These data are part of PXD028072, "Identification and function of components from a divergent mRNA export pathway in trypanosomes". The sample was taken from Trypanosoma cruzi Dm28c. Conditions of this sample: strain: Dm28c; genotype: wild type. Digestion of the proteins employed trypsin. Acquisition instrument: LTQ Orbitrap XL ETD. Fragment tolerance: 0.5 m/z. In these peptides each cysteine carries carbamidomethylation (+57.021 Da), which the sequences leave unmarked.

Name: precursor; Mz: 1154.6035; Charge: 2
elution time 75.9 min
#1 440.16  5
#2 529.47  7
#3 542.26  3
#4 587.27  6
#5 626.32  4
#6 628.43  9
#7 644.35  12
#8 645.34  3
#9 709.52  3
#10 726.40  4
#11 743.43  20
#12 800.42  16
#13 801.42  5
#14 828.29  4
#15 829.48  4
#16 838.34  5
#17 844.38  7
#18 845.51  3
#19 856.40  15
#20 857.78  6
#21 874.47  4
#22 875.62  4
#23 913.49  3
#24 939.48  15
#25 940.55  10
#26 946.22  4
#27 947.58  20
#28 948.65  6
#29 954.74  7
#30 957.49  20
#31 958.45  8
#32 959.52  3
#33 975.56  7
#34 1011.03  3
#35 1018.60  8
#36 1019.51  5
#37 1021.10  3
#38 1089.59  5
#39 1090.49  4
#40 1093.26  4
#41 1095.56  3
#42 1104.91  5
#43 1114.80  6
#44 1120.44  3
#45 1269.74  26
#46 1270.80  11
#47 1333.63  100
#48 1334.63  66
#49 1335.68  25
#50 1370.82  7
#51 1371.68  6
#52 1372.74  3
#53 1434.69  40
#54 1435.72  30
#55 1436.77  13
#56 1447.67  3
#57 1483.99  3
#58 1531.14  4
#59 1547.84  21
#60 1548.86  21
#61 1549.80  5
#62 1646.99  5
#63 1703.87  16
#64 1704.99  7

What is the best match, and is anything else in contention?
EGTLGFGVLTPM(ox)AAFGDVLLQR
Confidence: 99%
Not ruled out: none found

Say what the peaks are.
- 529.47: y4
- 628.43: y5
- 800.42: y7
- 947.58: y8
- 1018.60: y9
- 1089.59: y10
- 1333.63: y12
- 1434.69: y13
- 1547.84: y14
- 1646.99: y15
- 1703.87: y16
- 954.74: y18++
- 1011.03: y19++
- 874.47: b9
- 975.56: b10
- 726.40: y6-NH3
- 440.16: b5-H2O
- 587.27: b6-H2O
- 644.35: b7-H2O
- 856.40: b9-H2O
- 957.49: b10-H2O
- 743.43: y6 or b8-H2O
- 801.42: y7 13C
- 948.65: y8 13C
- 958.45: b10-H2O 13C
- 1019.51: y9 13C
- 1334.63: y12 13C
- 1435.72: y13 13C
- 1548.86: y14 13C
- 1704.99: y16 13C

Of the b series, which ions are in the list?
b9 and b10.

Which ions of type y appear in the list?
y4, y5, y7, y8, y9, y10, y12, y13, y14, y15, y16, y18 and y19.

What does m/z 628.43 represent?
m/z: 628.43 | Ion: y5 | Description: the last 5 residues (VLLQR), charge 1+

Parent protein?
Saccharopine dehydrogenase (TCDM_13603, V5AMR3), residues 262 to 283 (not unique: other genes encoding it, 1).